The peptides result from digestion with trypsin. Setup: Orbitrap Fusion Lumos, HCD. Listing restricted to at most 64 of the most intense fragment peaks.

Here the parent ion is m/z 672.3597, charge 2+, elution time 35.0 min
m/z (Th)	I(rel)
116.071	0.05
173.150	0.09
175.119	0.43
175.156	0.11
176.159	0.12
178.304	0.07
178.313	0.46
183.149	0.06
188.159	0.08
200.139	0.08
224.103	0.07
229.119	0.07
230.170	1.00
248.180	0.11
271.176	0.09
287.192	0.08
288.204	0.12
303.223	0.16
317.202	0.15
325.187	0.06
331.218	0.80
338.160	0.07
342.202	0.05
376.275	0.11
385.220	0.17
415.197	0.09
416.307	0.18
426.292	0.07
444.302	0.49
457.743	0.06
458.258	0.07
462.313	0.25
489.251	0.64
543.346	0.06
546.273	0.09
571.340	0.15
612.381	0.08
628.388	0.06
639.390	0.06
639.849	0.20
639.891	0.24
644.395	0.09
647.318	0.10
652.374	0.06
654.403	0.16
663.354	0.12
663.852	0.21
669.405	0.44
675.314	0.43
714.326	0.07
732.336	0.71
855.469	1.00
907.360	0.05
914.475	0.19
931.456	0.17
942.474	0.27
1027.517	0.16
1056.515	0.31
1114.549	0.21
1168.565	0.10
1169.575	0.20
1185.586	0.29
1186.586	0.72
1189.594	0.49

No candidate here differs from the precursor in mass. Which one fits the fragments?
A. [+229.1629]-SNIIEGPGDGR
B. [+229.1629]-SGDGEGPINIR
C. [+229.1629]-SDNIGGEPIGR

Answer: B
Matching b and y ions: 3 for A, 13 for B and 4 for C.

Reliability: 0.99
Identified fragments:
175.119,y1 +R
288.204,y2 +I
612.381,y5 +PIN
669.405,y6 +G
855.469,y8 +GE
1027.517,y10 +GD
317.202,b1 +[+229.1629]-S
489.251,b3 +GD
546.273,b4 +G
675.314,b5 +E
732.336,b6 +G
942.474,b8 +PI
1056.515,b9 +N
271.176,y2-17
385.220,y3-17
652.374,y6-17
714.326,b6-18
647.318,a5
914.475,a8
663.354,precursor-18^2
663.852,precursor-17^2
325.187,PIN internal
230.170,whole tag